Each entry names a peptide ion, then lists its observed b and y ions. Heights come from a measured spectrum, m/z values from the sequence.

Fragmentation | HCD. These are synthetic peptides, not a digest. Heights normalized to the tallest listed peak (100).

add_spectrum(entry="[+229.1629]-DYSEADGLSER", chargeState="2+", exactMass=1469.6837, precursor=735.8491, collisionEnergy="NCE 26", x=[175.119, 304.162, 345.197, 391.194, 508.260, 561.299, 595.292, 676.326, 724.335, 747.363, 795.372, 876.406, 910.399, 963.438, 967.421, 1080.505, 1126.501, 1167.537, 1296.579], intensity=[25, 2, 20, 2, 6, 100, 5, 2, 13, 10, 5, 2, 66, 5, 7, 8, 10, 4, 8], label=["y(1)+", "y(2)+", "b(1)+", "y(3)+", "b(2)+", "y(5)+", "b(3)+", "y(6)+", "b(4)+", "y(7)+", "b(5)+", "y(8)+", "b(6)+", "y(9)+", "b(7)+", "b(8)+", "y(10)+", "b(9)+", "b(10)+"])

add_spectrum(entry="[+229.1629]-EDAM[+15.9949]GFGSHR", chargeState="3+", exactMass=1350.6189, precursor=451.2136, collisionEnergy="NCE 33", x=[156.593, 175.119, 200.109, 228.619, 302.154, 312.178, 330.664, 359.213, 399.210, 404.182, 439.701, 456.231, 474.240, 545.277, 603.300, 660.321, 692.312, 749.334], intensity=[2, 21, 3, 8, 10, 6, 8, 3, 13, 3, 1, 100, 42, 91, 18, 45, 9, 22], label=["y(2)++", "y(1)+", "y(3)++", "y(4)++", "y(5)++", "y(2)+", "y(6)++", "b(1)+", "y(3)+", "y(7)++", "y(8)++", "y(4)+", "b(2)+", "b(3)+", "y(5)+", "y(6)+", "b(4)+", "b(5)+"])

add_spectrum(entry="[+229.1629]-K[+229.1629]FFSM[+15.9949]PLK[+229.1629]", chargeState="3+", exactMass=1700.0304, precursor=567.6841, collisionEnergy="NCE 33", x=[293.710, 294.218, 367.228, 367.752, 376.276, 441.286, 484.802, 489.360, 558.320, 586.413, 587.428, 606.846, 663.388, 733.448, 820.480, 967.548, 968.597, 1114.617, 1115.632], intensity=[42, 36, 3, 37, 58, 80, 100, 19, 55, 96, 29, 2, 4, 4, 4, 2, 5, 1, 3], label=["y(3)++", "b(1)++", "y(4)++", "b(2)++", "y(1)+", "b(3)++", "b(4)++", "y(2)+", "b(5)++", "y(3)+", "b(1)+", "b(6)++", "b(7)++", "y(4)+", "y(5)+", "y(6)+", "b(4)+", "y(7)+", "b(5)+"])

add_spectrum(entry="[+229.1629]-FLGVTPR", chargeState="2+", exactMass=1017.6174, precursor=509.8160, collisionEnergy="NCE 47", x=[175.119, 272.172, 373.219, 377.239, 472.288, 490.323, 529.309, 547.344, 642.393, 646.413, 747.460], intensity=[33, 33, 5, 51, 2, 28, 11, 100, 8, 24, 3], label=["y(1)+", "y(2)+", "y(3)+", "b(1)+", "y(4)+", "b(2)+", "y(5)+", "b(3)+", "y(6)+", "b(4)+", "b(5)+"])

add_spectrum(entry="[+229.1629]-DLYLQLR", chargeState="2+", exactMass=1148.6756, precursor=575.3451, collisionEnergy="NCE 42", x=[175.119, 288.203, 345.197, 416.262, 458.281, 529.346, 621.345, 692.409, 734.429, 805.493, 862.487], intensity=[71, 10, 54, 7, 66, 9, 100, 11, 36, 48, 16], label=["y(1)+", "y(2)+", "b(1)+", "y(3)+", "b(2)+", "y(4)+", "b(3)+", "y(5)+", "b(4)+", "y(6)+", "b(5)+"])

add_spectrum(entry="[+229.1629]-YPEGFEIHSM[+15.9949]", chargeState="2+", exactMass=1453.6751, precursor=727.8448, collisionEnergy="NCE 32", x=[166.053, 253.085, 390.144, 393.234, 490.286, 503.228, 601.806, 619.329, 632.271, 645.322, 676.350, 823.419, 836.361, 952.461, 1062.456, 1065.545, 1202.604], intensity=[2, 10, 20, 25, 1, 6, 25, 9, 1, 18, 13, 18, 2, 100, 8, 77, 4], label=["y(1)+", "y(2)+", "y(3)+", "b(1)+", "b(2)+", "y(4)+", "b(8)++", "b(3)+", "y(5)+", "b(9)++", "b(4)+", "b(5)+", "y(7)+", "b(6)+", "y(9)+", "b(7)+", "b(8)+"])

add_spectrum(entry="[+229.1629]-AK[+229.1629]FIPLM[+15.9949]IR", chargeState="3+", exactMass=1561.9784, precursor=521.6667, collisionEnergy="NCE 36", x=[175.119, 288.203, 301.207, 323.191, 329.736, 403.270, 459.812, 508.339, 564.881, 631.896, 638.399, 645.375, 658.465, 694.941, 758.459, 805.534, 905.528, 918.618], intensity=[37, 8, 6, 2, 14, 44, 100, 6, 48, 3, 10, 13, 1, 3, 1, 4, 2, 7], label=["y(1)+", "y(2)+", "b(1)+", "y(5)++", "b(2)++", "b(3)++", "b(4)++", "b(5)++", "b(6)++", "y(8)++", "b(7)++", "y(5)+", "b(2)+", "b(8)++", "y(6)+", "b(3)+", "y(7)+", "b(4)+"])

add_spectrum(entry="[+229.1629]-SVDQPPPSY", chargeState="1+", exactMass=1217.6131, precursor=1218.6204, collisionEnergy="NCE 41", x=[182.081, 269.113, 317.202, 366.166, 416.271, 463.219, 531.298, 560.271, 659.356, 756.409], intensity=[2, 7, 34, 20, 13, 42, 100, 3, 17, 3], label=["y(1)+", "y(2)+", "b(1)+", "y(3)+", "b(2)+", "y(4)+", "b(3)+", "y(5)+", "b(4)+", "b(5)+"])

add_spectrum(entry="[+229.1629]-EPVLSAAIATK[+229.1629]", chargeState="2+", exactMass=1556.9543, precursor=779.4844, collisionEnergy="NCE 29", x=[359.213, 376.276, 456.266, 477.323, 548.361, 555.334, 600.382, 661.445, 668.418, 732.482, 755.450, 803.519, 826.487, 890.551, 897.524, 1003.635, 1010.608, 1081.646, 1199.756], intensity=[100, 15, 3, 17, 24, 12, 8, 12, 14, 13, 8, 9, 7, 14, 9, 7, 7, 4, 30], label=["b(1)+", "y(1)+", "b(2)+", "y(2)+", "y(3)+", "b(3)+", "y(10)++", "y(4)+", "b(4)+", "y(5)+", "b(5)+", "y(6)+", "b(6)+", "y(7)+", "b(7)+", "y(8)+", "b(8)+", "b(9)+", "y(10)+"])